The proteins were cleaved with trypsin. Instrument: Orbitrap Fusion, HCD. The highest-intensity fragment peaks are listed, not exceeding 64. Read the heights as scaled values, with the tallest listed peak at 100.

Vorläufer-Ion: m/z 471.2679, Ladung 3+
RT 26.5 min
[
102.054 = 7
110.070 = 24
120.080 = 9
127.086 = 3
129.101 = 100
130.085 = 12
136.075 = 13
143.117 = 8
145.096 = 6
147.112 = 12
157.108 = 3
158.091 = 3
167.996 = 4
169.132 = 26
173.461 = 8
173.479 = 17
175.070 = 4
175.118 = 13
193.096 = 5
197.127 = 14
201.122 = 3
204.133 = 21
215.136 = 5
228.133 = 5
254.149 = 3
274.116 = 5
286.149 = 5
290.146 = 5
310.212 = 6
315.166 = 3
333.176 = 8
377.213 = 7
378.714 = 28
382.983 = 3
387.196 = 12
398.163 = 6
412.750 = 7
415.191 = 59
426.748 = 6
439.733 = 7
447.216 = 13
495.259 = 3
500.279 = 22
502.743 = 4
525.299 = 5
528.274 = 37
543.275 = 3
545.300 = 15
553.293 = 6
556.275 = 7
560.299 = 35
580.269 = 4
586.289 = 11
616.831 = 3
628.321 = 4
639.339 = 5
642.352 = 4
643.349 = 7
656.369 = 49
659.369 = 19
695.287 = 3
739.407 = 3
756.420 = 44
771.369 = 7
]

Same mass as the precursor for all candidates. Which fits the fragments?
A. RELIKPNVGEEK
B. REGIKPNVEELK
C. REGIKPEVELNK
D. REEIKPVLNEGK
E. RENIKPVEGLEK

Final answer: D, REEIKPVLNEGK. Ion matches (b and y): 2 for A, 2 for B, 2 for C, 14 for D and 2 for E.

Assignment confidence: secure
Peak labels: 147.112 = y1 +K; 204.133 = y2 +G; 333.176 = y3 +E; 447.216 = y4 +N; 560.299 = y5 +L; 659.369 = y6 +V; 756.420 = y7 +P; 378.714 = y7²⁺; 286.149 = b2 +RE; 415.191 = b3 +E; 528.274 = b4 +I; 656.369 = b5 +K; 377.213 = b6²⁺ +P; 426.748 = b7²⁺ +V; 129.101 = y1-H2O; 130.085 = y1-NH3; 315.166 = y3-H2O; 543.275 = y5-NH3; 398.163 = b3-NH3; 639.339 = b5-NH3; 387.196 = a3; 500.279 = a4; 169.132 = internal PV-CO; 197.127 = internal PV; 228.133 = internal LN; 310.212 = internal PVL; 553.293 = internal PVLNE; 102.054 = E immonium